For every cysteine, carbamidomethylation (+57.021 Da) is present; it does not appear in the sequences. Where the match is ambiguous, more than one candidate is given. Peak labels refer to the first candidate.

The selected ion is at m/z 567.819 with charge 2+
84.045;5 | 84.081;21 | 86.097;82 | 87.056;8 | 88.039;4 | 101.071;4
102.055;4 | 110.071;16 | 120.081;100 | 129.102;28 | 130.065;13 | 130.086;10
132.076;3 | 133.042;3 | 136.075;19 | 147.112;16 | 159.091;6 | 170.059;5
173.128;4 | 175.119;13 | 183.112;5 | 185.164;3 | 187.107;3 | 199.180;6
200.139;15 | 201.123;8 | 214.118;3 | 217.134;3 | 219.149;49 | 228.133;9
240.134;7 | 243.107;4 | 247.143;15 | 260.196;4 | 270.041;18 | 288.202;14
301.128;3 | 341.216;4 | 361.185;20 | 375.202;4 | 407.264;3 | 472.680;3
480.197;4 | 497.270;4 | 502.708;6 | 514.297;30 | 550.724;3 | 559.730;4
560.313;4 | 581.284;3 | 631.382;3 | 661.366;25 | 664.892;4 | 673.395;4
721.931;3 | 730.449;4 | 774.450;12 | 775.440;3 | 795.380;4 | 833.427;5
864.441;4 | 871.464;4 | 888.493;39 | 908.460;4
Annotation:
m/z 175.119: y(1) +R
m/z 288.202: y(2) +I
m/z 514.297: y(4) +PE
m/z 661.366: y(5) +F
m/z 774.450: y(6) +L
m/z 888.493: y(7) +N
m/z 247.143: b(2) +FV
m/z 361.185: b(3) +N
m/z 497.270: y(4)-NH3
m/z 871.464: y(7)-NH3
m/z 219.149: a(2)
m/z 200.139: int NL-CO
m/z 214.118: int VN
m/z 228.133: int NL
m/z 375.202: int NLF
m/z 84.045: Imm-E-H2O
m/z 86.097: Imm-L/I
m/z 87.056: Imm-N
m/z 102.055: Imm-E
m/z 120.081: Imm-F
Best match: FVNLFPEIR, almost certain, 99%
Chemical formula: C55H83N13O13
Cleavages seen: 6 of 8
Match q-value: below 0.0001
Organism: Nasonia vitripennis
Order not fixed by the main ion series: F1-V2, P6-E7

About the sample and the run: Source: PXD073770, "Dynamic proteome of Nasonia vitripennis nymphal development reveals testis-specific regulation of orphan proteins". The analysed material came from Nasonia vitripennis. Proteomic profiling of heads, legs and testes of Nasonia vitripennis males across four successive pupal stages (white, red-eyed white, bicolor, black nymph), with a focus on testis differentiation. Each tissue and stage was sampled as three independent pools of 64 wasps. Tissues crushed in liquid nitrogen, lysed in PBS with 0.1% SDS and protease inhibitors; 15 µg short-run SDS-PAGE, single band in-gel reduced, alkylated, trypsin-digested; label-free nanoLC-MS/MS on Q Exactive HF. Cleaved with trypsin. Spectra were acquired on Q Exactive HF.